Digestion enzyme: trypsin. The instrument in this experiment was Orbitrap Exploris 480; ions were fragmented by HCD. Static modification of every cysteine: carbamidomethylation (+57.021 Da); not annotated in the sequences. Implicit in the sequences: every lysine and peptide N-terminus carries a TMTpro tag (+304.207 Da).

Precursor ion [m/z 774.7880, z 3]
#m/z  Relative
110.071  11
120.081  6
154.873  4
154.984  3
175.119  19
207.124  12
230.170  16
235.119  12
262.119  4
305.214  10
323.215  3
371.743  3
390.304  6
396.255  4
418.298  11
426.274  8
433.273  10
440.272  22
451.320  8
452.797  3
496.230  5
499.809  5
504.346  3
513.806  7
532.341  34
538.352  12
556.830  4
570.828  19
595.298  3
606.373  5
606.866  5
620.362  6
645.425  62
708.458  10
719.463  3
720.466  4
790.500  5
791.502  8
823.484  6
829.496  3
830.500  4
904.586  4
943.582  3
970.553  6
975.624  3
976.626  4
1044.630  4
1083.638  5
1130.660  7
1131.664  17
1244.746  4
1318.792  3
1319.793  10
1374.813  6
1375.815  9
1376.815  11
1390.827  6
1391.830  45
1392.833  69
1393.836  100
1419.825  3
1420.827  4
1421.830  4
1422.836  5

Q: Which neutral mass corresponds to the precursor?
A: That works out to 2321.342 Da: (m/z − 1.00728) × 3.

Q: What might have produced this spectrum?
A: GAVLPHFNVLFDGLSK (almost certain)

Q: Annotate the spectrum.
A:
645.43,b4
532.34,b3
440.27,b6^2
570.83,b8^2
538.35,y2
110.07,immonium H
708.46,y4
305.21,whole tag
433.27,b2
451.32,y1
513.81,b7^2
620.36,b9^2
823.48,y5
970.55,y6
120.08,immonium F
1083.64,y7
496.23,int. PHFN
504.35,a3
595.30,int. PHFNV

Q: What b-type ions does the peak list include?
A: b2, b3, b4, b6, b7, b8 and b9.

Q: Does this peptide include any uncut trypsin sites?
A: None were missed.

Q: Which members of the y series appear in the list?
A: y1, y2, y4, y5, y6 and y7.

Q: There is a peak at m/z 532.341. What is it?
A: The identity of the m/z 532.341 peak is b3: the first 3 residues (GAV), charge 1+.